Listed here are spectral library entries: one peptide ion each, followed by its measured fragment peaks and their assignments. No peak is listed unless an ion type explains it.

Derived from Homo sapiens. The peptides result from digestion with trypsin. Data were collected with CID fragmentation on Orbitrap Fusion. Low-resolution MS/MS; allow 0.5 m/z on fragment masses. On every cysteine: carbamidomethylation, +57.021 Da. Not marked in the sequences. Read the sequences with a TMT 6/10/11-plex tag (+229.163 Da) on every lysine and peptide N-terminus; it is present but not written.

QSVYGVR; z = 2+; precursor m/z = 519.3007
174.9(17) [y1]
357.9(23) [b1]
444.9(26) [b2]
494.0(17) [y4]
509.9(71) [precursor-18^2]
544.0(50) [b3]
592.9(19) [y5]
679.9(68) [y6]
680.9(23) [y6 iso1]
706.9(52) [b4]
708.0(17) [b4 iso1]
764.0(95) [b5]
765.0(52) [b5 iso1]
863.0(100) [b6]
864.0(43) [b6 iso1]
Confidence: fairly high

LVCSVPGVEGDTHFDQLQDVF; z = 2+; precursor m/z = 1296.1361
689.0(31) [b4]
788.0(60) [b5]
789.1(18) [b5 iso1]
1041.2(18) [b8]
1164.2(65) [b19^2]
1170.2(14) [b9]
1209.2(11) [b10-18]
1213.7(100) [b20^2]
1249.2(20) [y10]
1250.1(11) [y10 iso1]
1342.4(32) [b11]
1343.3(19) [b11 iso1]
1786.4(13) [y16-17]
1803.5(41) [y16]
1804.5(35) [y16 iso1]
Confidence: high